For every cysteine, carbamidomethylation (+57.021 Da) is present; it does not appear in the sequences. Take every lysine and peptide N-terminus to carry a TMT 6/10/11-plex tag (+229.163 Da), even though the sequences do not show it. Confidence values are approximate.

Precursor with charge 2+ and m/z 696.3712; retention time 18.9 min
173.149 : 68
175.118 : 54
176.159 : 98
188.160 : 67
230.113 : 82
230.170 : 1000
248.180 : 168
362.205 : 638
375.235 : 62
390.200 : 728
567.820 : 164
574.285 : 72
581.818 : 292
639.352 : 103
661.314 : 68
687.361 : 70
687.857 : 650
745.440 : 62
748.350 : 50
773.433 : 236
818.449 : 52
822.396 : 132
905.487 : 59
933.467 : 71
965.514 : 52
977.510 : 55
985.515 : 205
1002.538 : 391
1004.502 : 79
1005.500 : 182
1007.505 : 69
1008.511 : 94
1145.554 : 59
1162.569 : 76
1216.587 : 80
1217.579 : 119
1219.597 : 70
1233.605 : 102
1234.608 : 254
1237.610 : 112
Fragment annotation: [(230.113, "y2"), (230.170, "tag ion"), (362.205, "a1"), (390.200, "b1"), (574.285, "b3"), (581.818, "b7 2+"), (661.314, "b4"), (687.361, "parent-H2O 2+"), (687.857, "parent-NH3 2+"), (748.350, "b5"), (773.433, "PSSSGK internal"), (818.449, "y6"), (905.487, "y7"), (985.515, "y8-NH3"), (1002.538, "y8")]
Candidate peptides:
  CPSSSGKPN (99%)
Formula: C52[13C]8H100N14[15N]2O19S; Mass error: -0.1 ppm; Neutral mass: 1390.728 Da; Termini: one end was not made by the enzyme

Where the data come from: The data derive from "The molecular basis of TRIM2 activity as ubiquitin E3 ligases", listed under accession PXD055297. The study's record names Homo sapiens and Mus musculus. Recorded for this sample: method: TMT isobaric labelling, high pH reversed-phase fractionation, nanoLC-MS/MS DDA; fraction: fraction 10. Peptides were generated by digestion with trypsin. Fragmentation = HCD.